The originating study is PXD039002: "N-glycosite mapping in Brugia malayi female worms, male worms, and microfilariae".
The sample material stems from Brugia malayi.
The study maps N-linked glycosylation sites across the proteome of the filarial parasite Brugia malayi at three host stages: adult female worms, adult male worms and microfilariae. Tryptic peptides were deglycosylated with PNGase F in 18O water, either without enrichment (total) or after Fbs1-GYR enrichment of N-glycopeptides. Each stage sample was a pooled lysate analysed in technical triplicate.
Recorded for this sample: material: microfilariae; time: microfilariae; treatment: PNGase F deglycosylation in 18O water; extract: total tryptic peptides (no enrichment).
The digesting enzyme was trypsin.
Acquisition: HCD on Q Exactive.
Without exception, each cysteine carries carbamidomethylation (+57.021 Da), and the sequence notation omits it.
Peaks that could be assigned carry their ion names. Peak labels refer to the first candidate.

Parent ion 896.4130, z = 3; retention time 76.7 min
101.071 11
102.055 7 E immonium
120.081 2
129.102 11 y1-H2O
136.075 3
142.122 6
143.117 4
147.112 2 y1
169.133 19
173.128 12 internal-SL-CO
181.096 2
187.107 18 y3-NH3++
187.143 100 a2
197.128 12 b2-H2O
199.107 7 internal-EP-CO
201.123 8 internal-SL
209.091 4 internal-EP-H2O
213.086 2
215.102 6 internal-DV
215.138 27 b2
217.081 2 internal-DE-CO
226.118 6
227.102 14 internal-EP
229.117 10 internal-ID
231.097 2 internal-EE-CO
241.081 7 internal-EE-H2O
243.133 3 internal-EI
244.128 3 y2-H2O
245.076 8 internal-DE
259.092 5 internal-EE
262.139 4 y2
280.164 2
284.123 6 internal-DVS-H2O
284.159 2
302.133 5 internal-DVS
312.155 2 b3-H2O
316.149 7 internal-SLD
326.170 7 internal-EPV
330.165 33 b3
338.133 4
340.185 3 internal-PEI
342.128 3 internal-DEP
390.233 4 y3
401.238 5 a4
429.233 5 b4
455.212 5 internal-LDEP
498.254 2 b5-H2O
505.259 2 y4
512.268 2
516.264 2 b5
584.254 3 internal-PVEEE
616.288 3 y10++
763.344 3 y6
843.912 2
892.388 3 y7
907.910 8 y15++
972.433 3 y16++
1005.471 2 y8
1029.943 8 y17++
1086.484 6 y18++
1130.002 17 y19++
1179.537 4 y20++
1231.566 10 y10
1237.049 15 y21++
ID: TIDVSLDEPVEEEPEIEEEDKDK
Reliability: secure
Modifications: none; Explained intensity: 87%; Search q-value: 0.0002; Neutral mass: 2686.217 Da